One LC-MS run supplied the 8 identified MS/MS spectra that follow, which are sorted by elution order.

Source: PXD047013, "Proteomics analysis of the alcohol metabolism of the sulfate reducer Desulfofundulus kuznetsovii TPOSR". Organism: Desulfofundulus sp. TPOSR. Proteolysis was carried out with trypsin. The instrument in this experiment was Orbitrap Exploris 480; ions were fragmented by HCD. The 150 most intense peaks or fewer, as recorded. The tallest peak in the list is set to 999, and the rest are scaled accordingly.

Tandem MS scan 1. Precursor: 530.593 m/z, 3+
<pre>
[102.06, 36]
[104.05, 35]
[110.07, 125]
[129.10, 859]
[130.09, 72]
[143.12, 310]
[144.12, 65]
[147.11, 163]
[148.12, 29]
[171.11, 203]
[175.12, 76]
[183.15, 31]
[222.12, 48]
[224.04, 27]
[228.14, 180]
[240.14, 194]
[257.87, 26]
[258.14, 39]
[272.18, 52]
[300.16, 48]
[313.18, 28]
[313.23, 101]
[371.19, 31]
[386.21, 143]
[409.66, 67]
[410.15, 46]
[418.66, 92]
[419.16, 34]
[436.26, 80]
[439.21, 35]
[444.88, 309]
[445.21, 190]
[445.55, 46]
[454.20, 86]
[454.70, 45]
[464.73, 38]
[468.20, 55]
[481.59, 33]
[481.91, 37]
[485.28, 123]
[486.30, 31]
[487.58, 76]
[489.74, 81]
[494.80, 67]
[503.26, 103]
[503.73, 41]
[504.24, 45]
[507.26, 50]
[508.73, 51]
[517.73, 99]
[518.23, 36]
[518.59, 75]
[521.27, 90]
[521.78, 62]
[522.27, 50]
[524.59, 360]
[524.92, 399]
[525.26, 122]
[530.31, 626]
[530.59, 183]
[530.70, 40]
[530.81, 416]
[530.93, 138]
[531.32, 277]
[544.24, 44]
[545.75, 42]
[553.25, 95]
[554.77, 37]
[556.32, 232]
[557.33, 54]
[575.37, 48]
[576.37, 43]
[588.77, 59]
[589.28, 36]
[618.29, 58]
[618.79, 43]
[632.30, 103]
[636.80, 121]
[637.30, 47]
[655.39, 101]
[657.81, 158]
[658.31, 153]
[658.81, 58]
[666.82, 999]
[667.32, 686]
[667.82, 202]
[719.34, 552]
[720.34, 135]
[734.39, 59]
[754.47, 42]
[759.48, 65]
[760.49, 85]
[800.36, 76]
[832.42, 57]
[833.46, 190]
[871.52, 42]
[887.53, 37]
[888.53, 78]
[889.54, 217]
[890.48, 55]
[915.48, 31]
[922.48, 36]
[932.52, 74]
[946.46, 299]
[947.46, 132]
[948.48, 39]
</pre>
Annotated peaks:
- 175.12: y1+ +R
- 386.21: y4+ +GPG
- 485.28: y5+ +V
- 556.32: y6+ +A
- 655.39: y7+ +V
- 754.47: y8+ +V
- 489.74: y10++ +GE(ca)
- 618.29: y12++ +QE
- 666.82: y13++ +P
- 444.88: y13+++
- 487.58: y14+++ +K
- 258.14: b2+ +EK
- 418.66: b7++
- 468.20: b8++ +V
- 517.73: b9++ +V
- 553.25: b10++ +A
- 545.75: y11-NH3++
- 657.81: y13-H2O++
- 240.14: b2-H2O+
- 409.66: b7-H2O++
- 410.15: b7-NH3++
- 508.73: b9-H2O++
- 544.24: b10-H2O++
- 102.06: a1+
- 524.59: precursor-H2O+++
- 524.92: precursor-NH3+++
- 530.59: precursor+++
- 228.14: internal AVG
- 419.16: b7++ iso1
- 518.23: b9++ iso1
- 525.26: precursor-NH3+++ iso1
- 530.93: precursor+++ iso1
- 557.33: y6+ iso1
- 618.79: y12++ iso1
- 658.31: y13-H2O++ iso1
- 658.81: y13-H2O++ iso2
- 667.32: y13++ iso1
- 667.82: y13++ iso2
Proposed sequence: EKPQEGEVVAVGPGR plus a calcium ion in place of two protons (+37.947 Da), site not determined
Match confidence: strong, 90%

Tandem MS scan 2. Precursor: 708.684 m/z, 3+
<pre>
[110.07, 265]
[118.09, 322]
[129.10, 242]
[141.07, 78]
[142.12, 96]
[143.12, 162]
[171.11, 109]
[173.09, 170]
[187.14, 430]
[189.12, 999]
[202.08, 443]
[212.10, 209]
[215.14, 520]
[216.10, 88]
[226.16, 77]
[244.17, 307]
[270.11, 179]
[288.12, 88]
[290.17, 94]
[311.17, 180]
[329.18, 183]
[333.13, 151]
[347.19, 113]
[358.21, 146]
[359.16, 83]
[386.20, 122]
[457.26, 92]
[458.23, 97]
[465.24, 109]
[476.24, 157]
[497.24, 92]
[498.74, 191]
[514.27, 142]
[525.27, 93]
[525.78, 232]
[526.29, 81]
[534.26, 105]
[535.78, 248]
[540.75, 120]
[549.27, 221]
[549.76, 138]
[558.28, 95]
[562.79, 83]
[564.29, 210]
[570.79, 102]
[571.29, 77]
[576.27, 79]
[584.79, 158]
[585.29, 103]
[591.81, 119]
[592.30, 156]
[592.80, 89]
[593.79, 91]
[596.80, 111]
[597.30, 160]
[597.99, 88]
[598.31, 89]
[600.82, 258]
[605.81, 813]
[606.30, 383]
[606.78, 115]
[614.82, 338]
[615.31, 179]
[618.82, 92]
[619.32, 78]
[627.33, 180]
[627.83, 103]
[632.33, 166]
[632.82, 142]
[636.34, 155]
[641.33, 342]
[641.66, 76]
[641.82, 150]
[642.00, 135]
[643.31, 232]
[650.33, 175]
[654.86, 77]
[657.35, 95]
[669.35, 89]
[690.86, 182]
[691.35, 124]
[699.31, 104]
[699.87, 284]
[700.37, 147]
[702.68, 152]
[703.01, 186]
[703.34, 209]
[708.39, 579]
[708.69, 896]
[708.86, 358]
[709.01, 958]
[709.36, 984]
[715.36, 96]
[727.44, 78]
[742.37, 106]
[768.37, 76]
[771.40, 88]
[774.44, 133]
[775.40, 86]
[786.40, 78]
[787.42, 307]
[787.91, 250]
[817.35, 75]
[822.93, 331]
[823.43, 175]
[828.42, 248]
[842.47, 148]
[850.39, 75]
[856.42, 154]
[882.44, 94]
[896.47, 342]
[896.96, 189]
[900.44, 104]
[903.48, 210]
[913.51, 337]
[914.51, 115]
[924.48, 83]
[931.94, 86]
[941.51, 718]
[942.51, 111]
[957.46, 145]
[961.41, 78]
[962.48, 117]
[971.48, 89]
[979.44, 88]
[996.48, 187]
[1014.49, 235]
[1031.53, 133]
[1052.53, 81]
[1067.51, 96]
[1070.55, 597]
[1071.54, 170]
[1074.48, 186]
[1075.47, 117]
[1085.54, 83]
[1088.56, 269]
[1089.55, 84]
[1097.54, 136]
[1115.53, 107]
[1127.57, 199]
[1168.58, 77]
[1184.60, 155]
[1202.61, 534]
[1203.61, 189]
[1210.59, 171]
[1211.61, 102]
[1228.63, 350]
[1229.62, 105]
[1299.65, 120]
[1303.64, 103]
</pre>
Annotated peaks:
- 244.17: y2+ +PK
- 358.21: y3+ +N
- 727.44: y7+
- 842.47: y8+ +D
- 913.51: y9+ +A
- 457.26: y9++
- 525.78: y10++ +H
- 787.42: y15++
- 822.93: y16++ +A
- 896.47: y17++ +F
- 641.66: y18+++ +M
- 202.08: b2+ +SN
- 333.13: b3+ +M
- 817.35: b7+
- 961.41: b9+ +SG
- 1074.48: b10+ +I
- 699.31: b13++ +HAD
- 129.10: y1-H2O+
- 226.16: y2-H2O+
- 931.94: b18-H2O++
- 702.68: precursor-H2O+++
- 708.69: precursor+++
- 110.07: immonium H
- 642.00: y18+++ iso1
- 703.01: precursor-H2O+++ iso1
- 823.43: y16++ iso1
Proposed sequence: SNMFAHESGIHADGALKNPK
Match confidence: very strong, 99%
Calculated mass: 2123.0218 Da
Cleavages seen: 12 of 19
Cleavage: one end was not made by the enzyme

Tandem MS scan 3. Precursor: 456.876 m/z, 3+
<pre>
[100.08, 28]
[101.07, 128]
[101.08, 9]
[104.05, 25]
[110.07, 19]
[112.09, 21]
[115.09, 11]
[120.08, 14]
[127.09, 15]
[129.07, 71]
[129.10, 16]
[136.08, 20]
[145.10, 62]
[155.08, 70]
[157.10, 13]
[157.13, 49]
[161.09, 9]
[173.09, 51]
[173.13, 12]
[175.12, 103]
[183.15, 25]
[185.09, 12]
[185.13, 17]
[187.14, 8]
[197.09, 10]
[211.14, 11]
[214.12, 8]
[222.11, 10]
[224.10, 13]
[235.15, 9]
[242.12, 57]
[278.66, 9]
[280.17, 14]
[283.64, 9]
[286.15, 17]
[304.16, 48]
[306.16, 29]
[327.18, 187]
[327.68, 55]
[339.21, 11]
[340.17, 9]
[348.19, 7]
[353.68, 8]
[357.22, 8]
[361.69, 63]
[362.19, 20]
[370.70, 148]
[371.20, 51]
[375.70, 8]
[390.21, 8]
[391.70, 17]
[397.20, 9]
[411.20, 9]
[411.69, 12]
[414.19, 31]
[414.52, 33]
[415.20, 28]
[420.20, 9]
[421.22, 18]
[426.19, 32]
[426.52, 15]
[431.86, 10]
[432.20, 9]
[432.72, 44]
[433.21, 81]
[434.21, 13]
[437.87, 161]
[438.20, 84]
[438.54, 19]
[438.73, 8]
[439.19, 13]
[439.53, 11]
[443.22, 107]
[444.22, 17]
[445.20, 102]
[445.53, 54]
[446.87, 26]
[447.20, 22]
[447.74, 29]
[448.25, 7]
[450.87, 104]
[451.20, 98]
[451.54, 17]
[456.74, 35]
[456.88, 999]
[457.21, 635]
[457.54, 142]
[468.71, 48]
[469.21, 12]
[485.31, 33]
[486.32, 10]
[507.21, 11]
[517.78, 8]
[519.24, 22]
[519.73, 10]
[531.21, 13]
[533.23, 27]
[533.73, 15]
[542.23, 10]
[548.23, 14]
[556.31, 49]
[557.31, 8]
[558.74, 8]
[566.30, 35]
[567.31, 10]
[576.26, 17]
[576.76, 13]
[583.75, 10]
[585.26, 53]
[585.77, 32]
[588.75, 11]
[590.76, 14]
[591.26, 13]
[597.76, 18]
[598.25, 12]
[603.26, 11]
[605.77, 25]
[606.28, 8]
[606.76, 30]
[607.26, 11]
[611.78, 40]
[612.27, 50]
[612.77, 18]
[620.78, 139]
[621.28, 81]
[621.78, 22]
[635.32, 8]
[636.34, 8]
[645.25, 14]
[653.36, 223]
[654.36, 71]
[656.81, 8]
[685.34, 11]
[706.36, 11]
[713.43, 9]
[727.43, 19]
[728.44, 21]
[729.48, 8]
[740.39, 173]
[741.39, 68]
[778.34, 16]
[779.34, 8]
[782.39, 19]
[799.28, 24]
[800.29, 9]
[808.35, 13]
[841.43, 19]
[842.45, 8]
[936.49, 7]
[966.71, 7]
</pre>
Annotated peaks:
- 175.12: y1+ +R
- 304.16: y2+ +E
- 433.21: y3+ +E
- 507.21: y8++
- 585.26: y10++ +GV
- 620.78: y11++ +A
- 414.19: y11+++
- 437.87: y12+++ +A
- 129.07: b2+ +GA
- 443.22: b6+
- 556.31: b7+ +L
- 286.15: y2-H2O+
- 415.20: y3-H2O+
- 548.23: y9-NH3++
- 576.26: y10-H2O++
- 611.78: y11-H2O++
- 612.27: y11-NH3++
- 101.07: a2+
- 450.87: precursor-H2O+++
- 456.88: precursor+++
- 112.09: immonium R-NH3
- 414.52: y11+++ iso1
- 434.21: y3+ iso1
- 438.20: y12+++ iso1
- 438.54: y12+++ iso2
- 444.22: b6+ iso1
- 451.20: precursor-H2O+++ iso1
- 451.54: precursor-H2O+++ iso2
- 457.21: precursor+++ iso1
- 457.54: precursor+++ iso2
- 557.31: b7+ iso1
- 576.76: y10-H2O++ iso1
- 585.77: y10++ iso1
- 612.77: y11-NH3++ iso1
- 621.28: y11++ iso1
- 621.78: y11++ iso2
Proposed sequence: GAAGVSLLNDEER, carrying a calcium ion in place of two protons (+37.947 Da) at an undetermined site
Match confidence: strong, 90%

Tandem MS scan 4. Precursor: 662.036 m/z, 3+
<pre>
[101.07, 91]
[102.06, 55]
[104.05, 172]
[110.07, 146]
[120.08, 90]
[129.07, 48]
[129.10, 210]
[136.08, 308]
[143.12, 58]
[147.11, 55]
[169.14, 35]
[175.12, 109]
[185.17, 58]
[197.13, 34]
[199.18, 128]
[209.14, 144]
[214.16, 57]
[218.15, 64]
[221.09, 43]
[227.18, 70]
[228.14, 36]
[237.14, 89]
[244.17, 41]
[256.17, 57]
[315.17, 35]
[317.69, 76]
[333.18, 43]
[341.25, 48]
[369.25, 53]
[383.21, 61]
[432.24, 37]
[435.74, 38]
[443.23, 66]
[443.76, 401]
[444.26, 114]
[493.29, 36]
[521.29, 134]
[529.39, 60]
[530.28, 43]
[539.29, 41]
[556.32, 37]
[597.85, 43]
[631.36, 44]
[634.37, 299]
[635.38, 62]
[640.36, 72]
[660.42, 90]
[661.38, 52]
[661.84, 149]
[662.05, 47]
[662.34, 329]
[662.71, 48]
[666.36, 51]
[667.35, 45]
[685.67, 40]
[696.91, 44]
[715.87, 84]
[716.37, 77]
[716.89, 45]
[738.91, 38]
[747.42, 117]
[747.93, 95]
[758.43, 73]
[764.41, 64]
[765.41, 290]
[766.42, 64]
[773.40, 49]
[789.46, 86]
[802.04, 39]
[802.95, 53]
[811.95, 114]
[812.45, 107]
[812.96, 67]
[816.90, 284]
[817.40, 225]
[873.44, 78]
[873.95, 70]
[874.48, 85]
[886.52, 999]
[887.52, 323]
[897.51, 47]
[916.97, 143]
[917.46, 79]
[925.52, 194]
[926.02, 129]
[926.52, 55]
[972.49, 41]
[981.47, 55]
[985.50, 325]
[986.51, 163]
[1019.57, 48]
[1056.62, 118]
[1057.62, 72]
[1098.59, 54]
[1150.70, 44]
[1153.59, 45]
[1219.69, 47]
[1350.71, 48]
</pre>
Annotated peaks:
- 147.11: y1+ +K
- 244.17: y2+ +P
- 660.42: y5+ +FRL
- 789.46: y6+ +E
- 886.52: y7+ +P
- 443.76: y7++
- 1056.62: y9+ +GI
- 1219.69: y10+ +Y
- 1350.71: y11+ +M
- 874.48: y16++
- 237.14: b2+ +HV
- 521.29: b6+
- 634.37: b7+ +L
- 317.69: b7++
- 765.41: b8+ +M
- 383.21: b8++
- 985.50: b10+ +YG
- 1098.59: b11+ +I
- 129.10: y1-H2O+
- 667.35: y11-NH3++
- 209.14: a2+
- 493.29: a6+
- 101.07: internal AG-CO
- 129.07: internal AG
- 221.09: internal YG
- 228.14: internal VAG
- 102.06: immonium E
- 104.05: immonium M
- 110.07: immonium H
- 120.08: immonium F
- 136.08: immonium Y
- 444.26: y7++ iso1
- 635.38: b7+ iso1
- 766.42: b8+ iso1
- 887.52: y7+ iso1
- 986.51: b10+ iso1
- 1057.62: y9+ iso1
Proposed sequence: HVAGGVLMYGIPEFRLPK
Match confidence: very strong, 99%
Calculated mass: 1983.0764 Da
Cleavages seen: 11 of 17
Cleavage: one end was not made by the enzyme

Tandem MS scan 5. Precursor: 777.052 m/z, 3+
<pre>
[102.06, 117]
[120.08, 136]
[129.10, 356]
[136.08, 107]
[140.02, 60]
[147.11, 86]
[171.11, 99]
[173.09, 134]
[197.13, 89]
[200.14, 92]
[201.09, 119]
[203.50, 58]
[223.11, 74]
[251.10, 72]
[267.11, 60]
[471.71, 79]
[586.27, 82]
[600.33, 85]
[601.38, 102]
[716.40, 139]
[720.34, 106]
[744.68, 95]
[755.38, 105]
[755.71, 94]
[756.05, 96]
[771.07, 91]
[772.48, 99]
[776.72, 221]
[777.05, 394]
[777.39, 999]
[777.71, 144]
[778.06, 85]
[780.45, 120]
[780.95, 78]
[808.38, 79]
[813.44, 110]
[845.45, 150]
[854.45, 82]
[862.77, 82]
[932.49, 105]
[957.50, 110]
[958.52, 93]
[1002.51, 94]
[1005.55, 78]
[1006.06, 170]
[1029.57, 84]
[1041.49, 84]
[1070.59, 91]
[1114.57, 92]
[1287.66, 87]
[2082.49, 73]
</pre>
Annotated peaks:
- 147.11: y1+ +K
- 601.38: y5+
- 716.40: y6+ +D
- 845.45: y7+ +E
- 958.52: y8+ +I
- 1029.57: y9+ +A
- 1287.66: y11+ +EE
- 471.71: b7++
- 1041.49: b8+ +V
- 129.10: y1-H2O+
- 755.38: precursor-CH4SO+++
- 776.72: precursor+++
- 102.06: immonium E
- 120.08: immonium F
- 755.71: precursor-CH4SO+++ iso1
- 756.05: precursor-CH4SO+++ iso2
Proposed sequence: M(ox)EFRFNTVEEAIEDIRQGK picked at isotope +1
Match confidence: strong, 90%
Calculated mass: 2327.1216 Da
Cleavages seen: 8 of 18

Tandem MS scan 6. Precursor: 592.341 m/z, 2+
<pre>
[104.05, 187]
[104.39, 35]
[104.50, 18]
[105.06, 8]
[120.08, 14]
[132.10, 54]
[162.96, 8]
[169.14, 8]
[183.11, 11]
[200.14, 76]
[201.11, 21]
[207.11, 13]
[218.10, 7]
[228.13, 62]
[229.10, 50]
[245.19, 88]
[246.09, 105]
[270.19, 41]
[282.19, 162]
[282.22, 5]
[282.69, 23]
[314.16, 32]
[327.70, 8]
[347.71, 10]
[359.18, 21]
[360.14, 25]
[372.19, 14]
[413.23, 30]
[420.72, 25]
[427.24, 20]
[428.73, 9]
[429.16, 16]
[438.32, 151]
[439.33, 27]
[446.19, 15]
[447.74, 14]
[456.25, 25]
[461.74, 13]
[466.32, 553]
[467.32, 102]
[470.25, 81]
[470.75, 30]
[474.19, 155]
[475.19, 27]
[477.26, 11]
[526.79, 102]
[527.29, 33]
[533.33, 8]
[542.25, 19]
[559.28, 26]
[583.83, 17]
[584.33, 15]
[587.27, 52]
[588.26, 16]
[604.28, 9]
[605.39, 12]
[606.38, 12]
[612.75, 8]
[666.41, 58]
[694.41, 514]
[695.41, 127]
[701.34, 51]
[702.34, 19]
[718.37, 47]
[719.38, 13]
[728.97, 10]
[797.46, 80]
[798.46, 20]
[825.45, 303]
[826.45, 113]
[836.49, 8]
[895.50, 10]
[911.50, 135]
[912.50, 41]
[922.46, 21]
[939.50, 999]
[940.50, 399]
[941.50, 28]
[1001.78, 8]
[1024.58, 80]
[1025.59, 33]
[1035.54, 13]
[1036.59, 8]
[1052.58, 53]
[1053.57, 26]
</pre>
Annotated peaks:
- 132.10: y1+ +L
- 245.19: y2+ +I
- 718.37: y6+
- 270.19: b2+ +RL
- 466.32: b4+ +PV
- 282.19: b5++ +P
- 694.41: b6+ +M
- 347.71: b6++
- 825.45: b7+ +M
- 413.23: b7++
- 939.50: b8+ +N
- 470.25: b8++
- 1052.58: b9+ +I
- 526.79: b9++
- 701.34: y6-NH3+
- 922.46: b8-NH3+
- 461.74: b8-NH3++
- 438.32: a4+
- 666.41: a6+
- 797.46: a7+
- 911.50: a8+
- 1024.58: a9+
- 583.83: precursor-NH3++
- 200.14: internal NI-CO
- 201.11: internal PM-CO
- 218.10: internal MN-CO
- 228.13: internal NI
- 229.10: internal PM
- 246.09: internal MN
- 359.18: internal MNI
- 360.14: internal PMM
- 474.19: internal PMMN
- 587.27: internal PMMNI
- 104.05: immonium M
- 105.06: immonium M iso1
- 282.69: b5++ iso1
- 439.33: a4+ iso1
- 467.32: b4+ iso1
- 470.75: b8++ iso1
- 475.19: internal PMMN iso1
- 527.29: b9++ iso1
- 584.33: precursor-NH3++ iso1
- 695.41: b6+ iso1
- 702.34: y6-NH3+ iso1
- 798.46: a7+ iso1
- 826.45: b7+ iso1
- 912.50: a8+ iso1
- 940.50: b8+ iso1
- 941.50: b8+ iso2
- 1025.59: a9+ iso1
- 1053.57: b9+ iso1
Proposed sequence: RLPVPMMNIL
Match confidence: very strong, 99%
Calculated mass: 1182.6617 Da
Cleavages seen: 7 of 9
Cleavage: one end was not made by the enzyme

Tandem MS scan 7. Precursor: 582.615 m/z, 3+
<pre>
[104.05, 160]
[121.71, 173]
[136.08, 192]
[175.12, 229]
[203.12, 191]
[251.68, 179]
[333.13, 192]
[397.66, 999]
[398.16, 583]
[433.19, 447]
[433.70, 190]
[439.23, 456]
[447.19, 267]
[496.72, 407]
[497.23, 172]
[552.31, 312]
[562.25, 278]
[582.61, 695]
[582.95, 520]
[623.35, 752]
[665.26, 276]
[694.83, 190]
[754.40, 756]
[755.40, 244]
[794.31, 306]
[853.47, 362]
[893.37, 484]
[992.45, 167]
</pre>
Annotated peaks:
- 175.12: y1+ +R
- 439.23: y3+ +YT
- 552.31: y4+ +L
- 623.35: y5+ +A
- 754.40: y6+ +M
- 853.47: y7+ +V
- 665.26: b7+
- 794.31: b8+ +E
- 893.37: b9+ +V
- 992.45: b10+ +V
- 582.61: precursor+++
- 104.05: immonium M
- 136.08: immonium Y
- 755.40: y6+ iso1
Proposed sequence: AGNAALEEVVMALYTR plus a calcium ion in place of two protons (+37.947 Da), site not determined
Match confidence: strong, 90%

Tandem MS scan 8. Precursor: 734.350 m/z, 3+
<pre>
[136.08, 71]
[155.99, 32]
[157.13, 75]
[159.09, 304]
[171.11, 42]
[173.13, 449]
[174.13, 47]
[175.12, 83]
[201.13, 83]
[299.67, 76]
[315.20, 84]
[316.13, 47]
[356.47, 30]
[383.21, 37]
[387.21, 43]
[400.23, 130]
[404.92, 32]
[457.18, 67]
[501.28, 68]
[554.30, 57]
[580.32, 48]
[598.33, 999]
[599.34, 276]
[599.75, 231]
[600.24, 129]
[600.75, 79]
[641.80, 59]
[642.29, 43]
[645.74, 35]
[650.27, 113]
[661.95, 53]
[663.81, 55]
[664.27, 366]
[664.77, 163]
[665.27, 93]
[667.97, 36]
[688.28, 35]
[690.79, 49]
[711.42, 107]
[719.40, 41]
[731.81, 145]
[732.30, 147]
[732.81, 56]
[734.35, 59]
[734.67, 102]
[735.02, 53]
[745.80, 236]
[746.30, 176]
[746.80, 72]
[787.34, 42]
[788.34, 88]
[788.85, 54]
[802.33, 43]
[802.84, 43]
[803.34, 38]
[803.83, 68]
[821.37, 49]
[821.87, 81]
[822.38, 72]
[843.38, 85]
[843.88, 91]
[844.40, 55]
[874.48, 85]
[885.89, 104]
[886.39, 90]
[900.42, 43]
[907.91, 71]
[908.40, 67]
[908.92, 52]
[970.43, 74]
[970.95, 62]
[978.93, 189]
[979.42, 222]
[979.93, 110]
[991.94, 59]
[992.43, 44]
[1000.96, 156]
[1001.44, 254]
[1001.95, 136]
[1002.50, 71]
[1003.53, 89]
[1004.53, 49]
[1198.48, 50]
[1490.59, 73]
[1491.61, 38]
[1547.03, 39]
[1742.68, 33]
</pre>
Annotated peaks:
- 175.12: y1+ +R
- 400.23: y3+ +PQ
- 501.28: y4+ +T
- 598.33: y5+ +P
- 299.67: y5++
- 711.42: y6+ +I
- 874.48: y7+ +Y
- 1003.53: y8+ +E
- 843.38: y14++
- 907.91: y15++ +E
- 1000.96: y16++ +W
- 201.13: b2+ +SI
- 387.21: b3+ +W
- 1490.59: b12+
- 383.21: y3-NH3+
- 580.32: y5-H2O+
- 991.94: y16-H2O++
- 173.13: a2+
- 734.35: precursor+++
- 171.11: internal AV
- 316.13: internal WE
- 136.08: immonium Y
- 159.09: immonium W
- 174.13: a2+ iso1
- 599.34: y5+ iso1
- 843.88: y14++ iso1
- 908.40: y15++ iso1
- 992.43: y16-H2O++ iso1
- 1004.53: y8+ iso1
Proposed sequence: SIWELM(ox)DAVDEYIPTPQR, carrying a sodium ion in place of a proton (+21.982 Da) at an undetermined site
Match confidence: strong, 85%